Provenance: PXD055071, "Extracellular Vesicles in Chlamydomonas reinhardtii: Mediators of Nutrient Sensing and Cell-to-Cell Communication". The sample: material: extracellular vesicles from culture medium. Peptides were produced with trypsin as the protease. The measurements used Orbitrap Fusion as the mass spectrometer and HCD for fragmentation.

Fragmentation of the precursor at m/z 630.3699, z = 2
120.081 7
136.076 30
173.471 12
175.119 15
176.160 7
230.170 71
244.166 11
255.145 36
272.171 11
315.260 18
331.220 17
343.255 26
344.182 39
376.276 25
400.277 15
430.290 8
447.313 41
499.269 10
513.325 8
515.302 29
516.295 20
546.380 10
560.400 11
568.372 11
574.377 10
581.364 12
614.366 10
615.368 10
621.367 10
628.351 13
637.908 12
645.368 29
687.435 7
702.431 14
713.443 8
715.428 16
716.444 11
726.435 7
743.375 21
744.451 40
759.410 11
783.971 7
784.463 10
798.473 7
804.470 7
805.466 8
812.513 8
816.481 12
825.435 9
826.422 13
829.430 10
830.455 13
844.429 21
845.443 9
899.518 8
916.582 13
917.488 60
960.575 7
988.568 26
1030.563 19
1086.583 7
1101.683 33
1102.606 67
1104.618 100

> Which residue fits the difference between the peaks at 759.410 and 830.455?
Here the gap is 71.045, a match for alanine (A) with its residue mass of 71.037.

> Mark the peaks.
F immonium 120.08
y1 175.12
cleaved tag 230.17
y2-NH3 255.15
y2 272.17
a1 315.26
b1 343.26
b2 430.29
y4-NH3 499.27
y4 516.30
y5 615.37
p-H2O++ 621.37
b5 645.37
b6-H2O 726.44
b6 744.45
y7 759.41
y8 830.46
y9 917.49
a8 960.58
b8 988.57

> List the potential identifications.
[TMT6plex]-LSAGSVPFPR, almost certain, 99%

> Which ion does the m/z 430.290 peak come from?
Ion: b2. m/z: 430.290. Corresponds to the first 2 residues (LS), charge 1+.

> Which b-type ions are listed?
b1, b2, b5, b6 and b8.

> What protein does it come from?
C-type lectin domain-containing protein (CHLRE_06g309951v5, A0A2K3DRP3), residues 7020 to 7029.